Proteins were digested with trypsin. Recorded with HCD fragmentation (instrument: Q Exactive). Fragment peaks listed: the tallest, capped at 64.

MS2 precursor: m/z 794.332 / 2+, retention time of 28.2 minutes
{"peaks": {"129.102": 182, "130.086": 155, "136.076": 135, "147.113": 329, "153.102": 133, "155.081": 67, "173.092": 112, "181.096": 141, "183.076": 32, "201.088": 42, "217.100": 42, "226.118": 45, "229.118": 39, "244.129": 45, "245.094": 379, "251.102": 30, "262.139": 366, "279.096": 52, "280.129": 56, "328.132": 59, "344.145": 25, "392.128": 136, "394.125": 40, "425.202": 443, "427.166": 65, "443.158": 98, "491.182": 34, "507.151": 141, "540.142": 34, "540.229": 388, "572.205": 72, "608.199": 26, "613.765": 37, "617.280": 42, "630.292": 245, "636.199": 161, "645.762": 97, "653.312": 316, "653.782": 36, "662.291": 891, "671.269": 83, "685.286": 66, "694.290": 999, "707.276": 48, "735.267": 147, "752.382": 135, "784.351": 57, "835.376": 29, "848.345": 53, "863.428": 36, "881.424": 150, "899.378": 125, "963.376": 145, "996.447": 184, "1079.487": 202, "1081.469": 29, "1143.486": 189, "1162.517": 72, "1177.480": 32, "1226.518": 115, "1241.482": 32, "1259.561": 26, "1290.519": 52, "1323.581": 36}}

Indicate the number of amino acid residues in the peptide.
Length: 13 residues.

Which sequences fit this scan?
EAPM(+15.99)M(+15.99)DEVLDYDK
Est. probability: 99%
Runners-up: nothing close

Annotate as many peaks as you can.
m/z 147.113: y1
m/z 262.139: y2
m/z 425.202: y3
m/z 540.229: y4
m/z 653.312: y5
m/z 752.382: y6
m/z 881.424: y7
m/z 996.447: y8
m/z 1143.486: y9
m/z 1290.519: y10
m/z 645.762: y10++
m/z 694.290: y11++
m/z 201.088: b2
m/z 129.102: y1-H2O
m/z 130.086: y1-NH3
m/z 244.129: y2-H2O
m/z 1079.487: y9-CH4SO
m/z 1226.518: y10-CH4SO
m/z 613.765: y10-CH4SO++
m/z 1323.581: y11-CH4SO
m/z 662.291: y11-CH4SO++
m/z 685.286: y11-H2O++
m/z 183.076: b2-H2O
m/z 280.129: b3-H2O
m/z 427.166: b4-H2O
m/z 173.092: a2
m/z 217.100: internal PM(+15.99)-CO
m/z 229.118: internal EV
m/z 245.094: internal PM(+15.99)
m/z 251.102: internal DY-CO
m/z 279.096: internal DY
m/z 344.145: internal DEV
m/z 392.128: internal PM(+15.99)M(+15.99)
m/z 394.125: internal DYD
m/z 491.182: internal M(+15.99)DEV
m/z 636.199: internal PM(+15.99)M(+15.99)DE
m/z 735.267: internal PM(+15.99)M(+15.99)DEV
m/z 136.076: immonium Y

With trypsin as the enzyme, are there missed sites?
Zero.

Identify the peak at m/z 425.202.
Peak m/z 425.202 -> y3: the last 3 residues (YDK), charge 1+.